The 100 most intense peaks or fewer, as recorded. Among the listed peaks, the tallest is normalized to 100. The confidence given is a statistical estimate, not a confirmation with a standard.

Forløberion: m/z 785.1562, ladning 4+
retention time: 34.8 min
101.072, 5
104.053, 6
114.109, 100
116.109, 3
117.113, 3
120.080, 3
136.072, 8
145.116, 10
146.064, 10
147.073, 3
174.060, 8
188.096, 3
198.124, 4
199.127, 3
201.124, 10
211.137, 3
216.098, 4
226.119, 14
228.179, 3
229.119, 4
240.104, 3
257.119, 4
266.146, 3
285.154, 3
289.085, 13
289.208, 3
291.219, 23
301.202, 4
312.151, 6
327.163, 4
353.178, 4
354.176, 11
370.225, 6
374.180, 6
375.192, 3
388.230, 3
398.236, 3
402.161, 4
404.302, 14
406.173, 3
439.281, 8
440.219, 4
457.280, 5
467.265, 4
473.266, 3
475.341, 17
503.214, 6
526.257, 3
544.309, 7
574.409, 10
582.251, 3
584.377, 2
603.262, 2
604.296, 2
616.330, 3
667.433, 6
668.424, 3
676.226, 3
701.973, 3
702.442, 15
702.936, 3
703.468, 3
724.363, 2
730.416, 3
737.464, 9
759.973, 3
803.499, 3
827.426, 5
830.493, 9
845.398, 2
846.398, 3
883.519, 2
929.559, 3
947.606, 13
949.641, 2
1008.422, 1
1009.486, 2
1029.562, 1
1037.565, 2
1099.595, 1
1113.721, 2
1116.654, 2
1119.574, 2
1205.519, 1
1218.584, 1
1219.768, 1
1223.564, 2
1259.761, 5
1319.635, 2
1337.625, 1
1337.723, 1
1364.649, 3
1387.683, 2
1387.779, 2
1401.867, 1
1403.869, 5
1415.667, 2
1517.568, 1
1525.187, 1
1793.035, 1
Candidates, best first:
#1 (ac)-MDLTPQQLSQYNGTDPSK(itraq4)PIYVAIK(itraq4) (0.90)
Chemical formula: C135[13C]6H225N33[15N]2O43S
Monoisotopic mass: 3136.6358 Da
Backbone bonds with an ion: 13 of 24
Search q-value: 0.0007
Protein: Peroxidase (COLO4_18980, A0A1R3J753)
Protein positions: 1-25
Taxon: Corchorus olitorius
Measured neutral mass: 3136.596 Da
Residues the ladder does not order: P5-T14, P16-S17, P19-I20
Peaks accounted for: 291.219 y1, 404.302 y2, 475.341 y3, 574.409 y4, 737.464 y5, 947.606 y7, 1219.768 y8, 1403.869 y10, 702.442 y10(2+), 759.973 y11(2+), 174.060 b1, 289.085 b2, 402.161 b3, 503.214 b4, 830.493 y13-NH3(2+), 582.251 b5-H2O, 1415.667 b24-NH3(2+), 146.064 a1, 374.180 a3, 198.124 int(PQ-CO), 201.124 int(LS), 216.098 int(SQ), 226.119 int(PQ), 229.119 int(DL), 327.163 int(TPQ), 354.176 int(PQQ), 406.173 int(QYN), 467.265 int(PQQL), 544.309 int(PIYVA), 667.433 int(PSK(itraq4)PI), 101.072 imm. Q, 104.053 imm. M, 114.109 reporter, 116.109 reporter, 117.113 reporter, 702.936 y10(2+) iso1

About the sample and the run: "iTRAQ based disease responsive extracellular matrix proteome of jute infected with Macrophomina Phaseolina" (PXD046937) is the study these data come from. The material is from Corchorus olitorius. The proteins had been digested by trypsin. The mass spectrometer was TripleTOF 6600.